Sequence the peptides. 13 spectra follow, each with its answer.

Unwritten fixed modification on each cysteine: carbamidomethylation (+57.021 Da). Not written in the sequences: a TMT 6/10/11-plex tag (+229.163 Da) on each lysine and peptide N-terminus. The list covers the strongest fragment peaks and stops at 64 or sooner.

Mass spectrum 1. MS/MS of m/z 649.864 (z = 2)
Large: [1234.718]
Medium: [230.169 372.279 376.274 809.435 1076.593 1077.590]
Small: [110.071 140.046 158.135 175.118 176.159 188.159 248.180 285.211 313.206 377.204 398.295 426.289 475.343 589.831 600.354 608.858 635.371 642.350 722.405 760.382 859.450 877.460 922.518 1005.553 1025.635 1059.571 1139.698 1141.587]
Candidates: {"M[Oxidation]ISSCVK": 0.90}
Modifications: oxidation on M1 | Calculated monoisotopic mass: 1297.7140 Da | Matched intensity: 23% | Protein match: Syntaxin binding protein 1 (NEMVEDRAFT_v1g98056, A7RYS1) | Species: Nematostella vectensis
Ions assigned: 230.169 -> whole tag, 376.274 -> y1, 809.435 -> y5, 922.518 -> y6, 377.204 -> b1, 722.405 -> y4, 426.289 -> b2-64, 475.343 -> y2, 760.382 -> b5-64, 635.371 -> y3, 859.450 -> b6-64, 600.354 -> b4-64

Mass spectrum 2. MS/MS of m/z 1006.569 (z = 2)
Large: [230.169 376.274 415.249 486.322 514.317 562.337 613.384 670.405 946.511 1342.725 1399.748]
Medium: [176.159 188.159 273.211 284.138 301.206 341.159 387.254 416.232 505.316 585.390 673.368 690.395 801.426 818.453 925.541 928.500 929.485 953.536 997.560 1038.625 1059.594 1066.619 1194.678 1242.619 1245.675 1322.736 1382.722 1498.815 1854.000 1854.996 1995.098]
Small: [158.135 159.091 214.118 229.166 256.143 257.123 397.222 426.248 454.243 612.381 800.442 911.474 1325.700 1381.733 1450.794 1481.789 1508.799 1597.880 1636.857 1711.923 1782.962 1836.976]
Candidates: {"ANVVGPWIQQQGEK": 0.99}
Modifications: only the fixed ones | Calculated monoisotopic mass: 2011.1257 Da | Matched intensity: 90%
Ions assigned: 514.317 -> b3, 613.384 -> b4, 230.169 -> whole tag, 415.249 -> b2, 486.322 -> a3, 1399.748 -> y10, 670.405 -> b5, 562.337 -> y3, 376.274 -> y1, 946.511 -> y6, 1342.725 -> y9, 301.206 -> b1, 690.395 -> y4, 818.453 -> y5, 953.536 -> b7, 1498.815 -> y11, 1059.594 -> y7, 1066.619 -> b8, 925.541 -> a7, 585.390 -> a4, 273.211 -> a1, 929.485 -> y6-17, 1194.678 -> b9, 801.426 -> y5-17, 505.316 -> y2, 341.159 -> int. GPW, 387.254 -> a2, 1038.625 -> a8, 997.560 -> p-18^2, 673.368 -> y4-17, 1382.722 -> y10-17, 284.138 -> int. PW, 1322.736 -> b10, 928.500 -> y6-18, 1245.675 -> y8, 1450.794 -> b11, 1711.923 -> y13, 1636.857 -> b13, 800.442 -> y5-18, 1597.880 -> y12, 256.143 -> int. PW-28, 454.243 -> int. GPWI, 159.091 -> immonium W, 1381.733 -> y10-18, 397.222 -> int. PWI, 214.118 -> int. NV, 257.123 -> int. QQ, 1325.700 -> y9-17, 1481.789 -> y11-17

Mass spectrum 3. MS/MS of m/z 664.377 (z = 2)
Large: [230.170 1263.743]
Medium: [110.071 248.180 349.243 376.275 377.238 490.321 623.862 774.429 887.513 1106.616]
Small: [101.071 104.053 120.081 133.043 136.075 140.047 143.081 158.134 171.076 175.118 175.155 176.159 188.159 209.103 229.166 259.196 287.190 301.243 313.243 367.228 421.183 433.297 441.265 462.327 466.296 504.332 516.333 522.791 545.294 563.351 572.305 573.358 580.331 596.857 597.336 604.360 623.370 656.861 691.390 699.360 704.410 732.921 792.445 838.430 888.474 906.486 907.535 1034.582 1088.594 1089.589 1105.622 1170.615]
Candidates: {"FLM[Oxidation]SNNK": 0.99}
Modifications: oxidation on M3 | Calculated monoisotopic mass: 1326.7372 Da | Matched intensity: 33% | Protein match: Nicastrin (NEMVEDRAFT_v1g244413, A7SD25) | Species: Nematostella vectensis
Ions assigned: 230.170 -> whole tag, 349.243 -> a1, 377.238 -> b1, 774.429 -> y5-64, 376.275 -> y1, 490.321 -> b2, 887.513 -> y6-64, 691.390 -> y4, 462.327 -> a2, 604.360 -> y3, 573.358 -> b3-64, 120.081 -> immonium F, 104.053 -> immonium M, 888.474 -> b6-64, 838.430 -> b5

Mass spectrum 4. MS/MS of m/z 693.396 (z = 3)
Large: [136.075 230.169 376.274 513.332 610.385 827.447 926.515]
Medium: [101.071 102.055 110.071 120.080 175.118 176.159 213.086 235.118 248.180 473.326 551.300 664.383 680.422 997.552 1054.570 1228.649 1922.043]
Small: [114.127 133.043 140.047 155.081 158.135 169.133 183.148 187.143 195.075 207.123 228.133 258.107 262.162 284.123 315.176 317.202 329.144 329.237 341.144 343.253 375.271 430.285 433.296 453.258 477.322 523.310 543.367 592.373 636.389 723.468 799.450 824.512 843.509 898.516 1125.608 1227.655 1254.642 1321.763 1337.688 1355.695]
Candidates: {"TGYLYVAGAETLPHK": 0.99}
Modifications: only the fixed ones | Calculated monoisotopic mass: 2077.1614 Da | Matched intensity: 77% | Protein match: Uncharacterized protein (NEMVEDRAFT_v1g203107, A7RWB6) | Species: Nematostella vectensis
Ions assigned: 610.385 -> y3, 376.274 -> y1, 230.169 -> whole tag, 513.332 -> y2, 827.447 -> b5, 136.075 -> immonium Y, 926.515 -> b6, 664.383 -> b4, 110.071 -> immonium H, 997.552 -> b7, 1054.570 -> b8, 551.300 -> b3, 235.118 -> int. PH, 102.055 -> immonium E, 1125.608 -> b9, 258.107 -> int. GAE, 523.310 -> a3, 1337.688 -> b11-18, 898.516 -> a6, 1355.695 -> b11, 1254.642 -> b10, 723.468 -> y4, 228.133 -> int. VAG, 824.512 -> y5, 207.123 -> int. PH-28, 799.450 -> a5, 636.389 -> a4, 592.373 -> y3-18, 329.144 -> int. AGAE

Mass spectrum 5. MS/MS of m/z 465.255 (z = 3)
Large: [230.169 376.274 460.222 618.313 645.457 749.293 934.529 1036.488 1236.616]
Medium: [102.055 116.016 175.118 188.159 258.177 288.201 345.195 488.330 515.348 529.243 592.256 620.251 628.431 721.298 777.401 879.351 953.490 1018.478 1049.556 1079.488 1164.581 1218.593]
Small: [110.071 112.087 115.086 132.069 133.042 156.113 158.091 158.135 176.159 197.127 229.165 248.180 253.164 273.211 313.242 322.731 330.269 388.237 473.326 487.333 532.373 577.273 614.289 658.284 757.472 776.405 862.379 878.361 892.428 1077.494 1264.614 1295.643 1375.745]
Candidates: {"DDCELRK": 0.99}
Modifications: only the fixed ones | Calculated monoisotopic mass: 1392.7437 Da | Matched intensity: 52% | Protein match: Kazal-like domain-containing protein (NEMVEDRAFT_v1g113718, A7SCV7) | Species: Nematostella vectensis
Ions assigned: 230.169 -> whole tag, 645.457 -> y3, 934.529 -> y5, 460.222 -> b2, 749.293 -> b4, 376.274 -> y1, 620.251 -> b3, 1049.556 -> y6, 515.348 -> y2-17, 721.298 -> a4, 102.055 -> immonium E, 628.431 -> y3-17, 345.195 -> b1, 258.177 -> y2-17^2, 592.256 -> a3, 1018.478 -> b6, 133.042 -> immonium C(cam), 862.379 -> b5, 112.087 -> immonium R-17, 757.472 -> y4-17, 532.373 -> y2

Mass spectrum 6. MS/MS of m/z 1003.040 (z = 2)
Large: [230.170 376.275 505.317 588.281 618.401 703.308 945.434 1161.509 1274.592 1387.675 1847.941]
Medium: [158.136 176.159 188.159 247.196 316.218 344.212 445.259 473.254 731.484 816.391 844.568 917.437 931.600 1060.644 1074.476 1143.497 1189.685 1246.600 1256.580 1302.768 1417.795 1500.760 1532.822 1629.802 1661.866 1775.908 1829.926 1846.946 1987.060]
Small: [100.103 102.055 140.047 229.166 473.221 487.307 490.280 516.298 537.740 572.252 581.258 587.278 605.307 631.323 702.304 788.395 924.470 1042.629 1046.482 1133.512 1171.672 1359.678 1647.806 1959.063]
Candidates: {"NEDDIEESLILEK": 0.99}
Modifications: only the fixed ones | Calculated monoisotopic mass: 2004.0669 Da | Matched intensity: 82% | Protein match: ADF-H domain-containing protein (NEMVEDRAFT_v1g223980, A7T8Z0) | Species: Nematostella vectensis
Ions assigned: 230.170 -> whole tag, 703.308 -> b4, 376.275 -> y1, 618.401 -> y3, 588.281 -> b3, 505.317 -> y2, 1387.675 -> b10, 1161.509 -> b8, 945.434 -> b6, 1274.592 -> b9, 1074.476 -> b7, 1302.768 -> y9, 816.391 -> b5, 731.484 -> y4, 931.600 -> y6, 344.212 -> b1, 473.254 -> b2, 1189.685 -> y8, 1417.795 -> y10, 1256.580 -> b9-18, 1060.644 -> y7, 1500.760 -> b11, 1629.802 -> b12, 1143.497 -> b8-18, 844.568 -> y5, 445.259 -> a2, 1532.822 -> y11, 1246.600 -> a9, 316.218 -> a1, 1661.866 -> y12, 917.437 -> a6, 1046.482 -> a7, 788.395 -> a5, 1171.672 -> y8-18, 487.307 -> y2-18, 1133.512 -> a8, 102.055 -> immonium E, 1359.678 -> a10, 1042.629 -> y7-18

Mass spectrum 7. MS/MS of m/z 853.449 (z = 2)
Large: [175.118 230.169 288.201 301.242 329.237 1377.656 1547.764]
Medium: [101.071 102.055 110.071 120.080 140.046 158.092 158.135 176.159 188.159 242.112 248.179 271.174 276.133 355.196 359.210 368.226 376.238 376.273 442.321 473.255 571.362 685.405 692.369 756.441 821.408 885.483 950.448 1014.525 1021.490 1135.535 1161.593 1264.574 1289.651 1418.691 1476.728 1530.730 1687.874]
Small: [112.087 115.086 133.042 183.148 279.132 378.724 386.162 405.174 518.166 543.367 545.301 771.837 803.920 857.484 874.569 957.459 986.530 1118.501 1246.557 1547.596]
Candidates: {"VLENAEEFQEIR": 0.99}
Modifications: only the fixed ones | Calculated monoisotopic mass: 1704.8886 Da | Matched intensity: 72% | Protein match: Coiled-coil domain-containing protein 42 homolog (v1g187067, A7S8T5) | Species: Nematostella vectensis
Ions assigned: 230.169 -> whole tag, 329.237 -> b1, 175.118 -> y1, 1377.656 -> y11, 288.201 -> y2, 301.242 -> a1, 1014.525 -> b7, 120.080 -> immonium F, 442.321 -> b2, 571.362 -> b3, 1135.535 -> y9, 885.483 -> b6, 1264.574 -> y10, 692.369 -> y5, 1161.593 -> b8, 1418.691 -> b10, 756.441 -> b5, 158.092 -> y1-17, 685.405 -> b4, 1289.651 -> b9, 102.055 -> immonium E, 821.408 -> y6, 101.071 -> immonium Q, 1021.490 -> y8, 271.174 -> y2-17, 276.133 -> int. FQ, 950.448 -> y7, 1118.501 -> y9-17, 112.087 -> immonium R-17, 405.174 -> int. EFQ, 1246.557 -> y10-18, 545.301 -> y4, 857.484 -> a6, 543.367 -> a3, 986.530 -> a7

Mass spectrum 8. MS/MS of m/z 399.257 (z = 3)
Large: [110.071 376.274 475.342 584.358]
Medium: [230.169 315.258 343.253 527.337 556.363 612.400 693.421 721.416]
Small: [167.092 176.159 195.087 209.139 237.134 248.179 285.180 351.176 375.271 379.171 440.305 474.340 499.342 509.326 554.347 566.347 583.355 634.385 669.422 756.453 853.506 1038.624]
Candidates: {"LPSGHVK": 0.99}
Modifications: only the fixed ones | Calculated monoisotopic mass: 1194.7490 Da | Matched intensity: 96% | Protein match: VWFA domain-containing protein (NEMVEDRAFT_v1g207953, A7S7E3) | Species: Nematostella vectensis
Ions assigned: 110.071 -> immonium H, 584.358 -> b4, 376.274 -> y1, 475.342 -> y2, 343.253 -> b1, 230.169 -> whole tag, 693.421 -> a5, 721.416 -> b5, 612.400 -> y3, 527.337 -> b3, 315.258 -> a1, 556.363 -> a4, 853.506 -> y6, 566.347 -> b4-18, 167.092 -> int. GH-28, 209.139 -> int. HV-28, 509.326 -> b3-18, 195.087 -> int. GH, 669.422 -> y4, 756.453 -> y5, 499.342 -> a3, 237.134 -> int. HV, 379.171 -> int. PSGH, 440.305 -> b2

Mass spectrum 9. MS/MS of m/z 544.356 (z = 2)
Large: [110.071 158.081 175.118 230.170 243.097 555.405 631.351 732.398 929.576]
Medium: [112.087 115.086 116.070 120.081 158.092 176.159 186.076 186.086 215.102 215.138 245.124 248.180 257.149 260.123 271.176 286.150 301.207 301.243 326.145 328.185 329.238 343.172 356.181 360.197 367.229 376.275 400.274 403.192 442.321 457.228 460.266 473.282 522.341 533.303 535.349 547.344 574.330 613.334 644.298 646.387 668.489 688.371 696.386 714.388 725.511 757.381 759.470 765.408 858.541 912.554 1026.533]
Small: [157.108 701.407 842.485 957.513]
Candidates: {"VIIIGTSR": 0.99}
Modifications: only the fixed ones | Calculated monoisotopic mass: 1086.6964 Da | Matched intensity: 35% | Protein match: ATPase AAA-type core domain-containing protein (NEMVEDRAFT_v1g162416, A7RT85) | Species: Nematostella vectensis
Ions assigned: 175.118 -> y1, 230.170 -> whole tag, 555.405 -> b3, 759.470 -> y7, 442.321 -> b2, 329.238 -> b1, 158.092 -> y1-17, 301.243 -> a1, 668.489 -> b4, 725.511 -> b5, 112.087 -> immonium R-17, 535.349 -> p-18^2, 245.124 -> y2-17, 646.387 -> y6, 533.303 -> y5, 403.192 -> y4-17, 157.108 -> y1-18

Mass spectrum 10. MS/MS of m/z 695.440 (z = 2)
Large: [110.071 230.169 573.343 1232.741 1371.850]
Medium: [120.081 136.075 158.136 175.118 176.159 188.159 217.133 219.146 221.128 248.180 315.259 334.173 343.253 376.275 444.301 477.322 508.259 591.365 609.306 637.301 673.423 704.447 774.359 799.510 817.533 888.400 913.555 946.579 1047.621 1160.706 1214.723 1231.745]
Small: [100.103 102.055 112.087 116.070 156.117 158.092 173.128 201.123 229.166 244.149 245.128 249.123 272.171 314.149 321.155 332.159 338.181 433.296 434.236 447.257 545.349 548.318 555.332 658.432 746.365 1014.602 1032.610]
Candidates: {"LTEIINTK": 0.99}
Modifications: only the fixed ones | Calculated monoisotopic mass: 1388.8645 Da | Matched intensity: 44% | Protein match: Glycerol-3-phosphate dehydrogenase [NAD(+)] (NEMVEDRAFT_v1g211642, A7SFV6) | Species: Nematostella vectensis
Ions assigned: 230.169 -> whole tag, 573.343 -> b3, 343.253 -> b1, 376.275 -> y1, 591.365 -> y3, 1047.621 -> y7, 704.447 -> y4, 315.259 -> a1, 799.510 -> b5, 477.322 -> y2, 817.533 -> y5, 913.555 -> b6, 444.301 -> b2, 946.579 -> y6, 545.349 -> a3, 102.055 -> immonium E, 1014.602 -> b7, 555.332 -> b3-18

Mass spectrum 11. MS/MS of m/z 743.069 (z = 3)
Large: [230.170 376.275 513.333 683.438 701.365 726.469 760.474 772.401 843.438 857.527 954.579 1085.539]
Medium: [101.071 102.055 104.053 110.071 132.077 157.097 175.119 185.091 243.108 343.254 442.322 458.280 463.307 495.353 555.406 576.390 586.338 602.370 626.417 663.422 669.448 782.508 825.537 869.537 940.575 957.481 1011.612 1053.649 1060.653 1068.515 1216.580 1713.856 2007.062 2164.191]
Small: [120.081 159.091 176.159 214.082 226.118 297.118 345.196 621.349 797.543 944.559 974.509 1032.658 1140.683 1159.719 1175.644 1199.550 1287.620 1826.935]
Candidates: {"DIQDAANQMAASVGIHK": 0.99}
Modifications: only the fixed ones | Calculated monoisotopic mass: 2226.1832 Da | Matched intensity: 49% | Protein match: Nck-associated protein 1 homolog (napA, A7RU46) | Species: Nematostella vectensis
Ions assigned: 513.333 -> y2, 1085.539 -> b8, 376.275 -> y1, 772.401 -> b5, 701.365 -> b4, 843.438 -> b6, 683.438 -> y4, 230.170 -> whole tag, 957.481 -> b7, 869.537 -> y6, 110.071 -> immonium H, 940.575 -> y7, 1216.580 -> b9, 243.108 -> int. NQ, 101.071 -> immonium Q, 1011.612 -> y8, 1068.515 -> b8-17, 586.338 -> b3, 104.053 -> immonium M, 626.417 -> y3, 782.508 -> y5, 157.097 -> int. VG, 458.280 -> b2, 345.196 -> b1, 1287.620 -> b10, 1199.550 -> b9-17

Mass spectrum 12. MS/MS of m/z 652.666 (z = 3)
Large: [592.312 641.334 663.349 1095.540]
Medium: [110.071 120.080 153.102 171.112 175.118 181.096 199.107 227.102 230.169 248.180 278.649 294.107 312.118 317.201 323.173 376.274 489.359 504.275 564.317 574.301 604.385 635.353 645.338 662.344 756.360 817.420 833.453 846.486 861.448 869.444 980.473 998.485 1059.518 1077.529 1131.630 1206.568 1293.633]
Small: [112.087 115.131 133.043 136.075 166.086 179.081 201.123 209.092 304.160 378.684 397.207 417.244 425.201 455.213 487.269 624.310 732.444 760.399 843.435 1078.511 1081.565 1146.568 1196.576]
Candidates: {"STSSAPTPELDHSLER": 0.99}
Modifications: only the fixed ones | Calculated monoisotopic mass: 1954.9799 Da | Matched intensity: 79%
Ions assigned: 663.349 -> b5, 1095.540 -> y9, 641.334 -> y5, 592.312 -> b4, 230.169 -> whole tag, 869.444 -> y7, 635.353 -> a5, 175.118 -> y1, 199.107 -> int. PT, 574.301 -> b4-18, 171.112 -> int. PT-28, 227.102 -> int. PE, 756.360 -> y6, 110.071 -> immonium H, 861.448 -> b7, 998.485 -> y8, 645.338 -> b5-18, 504.275 -> y4, 564.317 -> a4, 980.473 -> y8-18, 833.453 -> a7, 181.096 -> int. PT-18, 1293.633 -> y11, 317.201 -> b1, 1077.529 -> y9-18, 455.213 -> int. PELD, 1196.576 -> y10, 201.123 -> int. SL, 112.087 -> immonium R-17, 378.684 -> y6^2, 487.269 -> b3-18, 624.310 -> y5-17, 843.435 -> b7-18, 417.244 -> y3, 425.201 -> int. PTPE, 209.092 -> int. PE-18, 1078.511 -> y9-17, 760.399 -> b6, 304.160 -> y2

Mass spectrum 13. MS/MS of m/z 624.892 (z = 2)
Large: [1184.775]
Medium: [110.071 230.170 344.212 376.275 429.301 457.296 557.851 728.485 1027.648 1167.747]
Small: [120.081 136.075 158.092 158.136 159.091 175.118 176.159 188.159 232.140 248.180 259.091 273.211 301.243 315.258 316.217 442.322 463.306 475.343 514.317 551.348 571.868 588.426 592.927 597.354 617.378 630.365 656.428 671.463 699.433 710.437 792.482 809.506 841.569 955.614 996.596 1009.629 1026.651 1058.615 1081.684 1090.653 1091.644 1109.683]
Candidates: {"NIGM[Oxidation]LVK": 0.99}
Modifications: oxidation on M4 | Calculated monoisotopic mass: 1247.7677 Da | Matched intensity: 32% | Protein match: EF-hand domain-containing protein (NEMVEDRAFT_v1g201060, A7RRJ4) | Species: Nematostella vectensis
Ions assigned: 230.170 -> whole tag, 344.212 -> b1, 376.275 -> y1, 728.485 -> y5-64, 429.301 -> a2, 457.296 -> b2, 841.569 -> y6-64, 475.343 -> y2, 809.506 -> b6-64, 710.437 -> b5-64, 588.426 -> y3, 514.317 -> b3, 316.217 -> a1, 597.354 -> b4-64, 671.463 -> y4-64, 792.482 -> y5

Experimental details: Sample source (organism): Nematostella vectensis. The proteins were cleaved with trypsin. Source instrument: Q Exactive.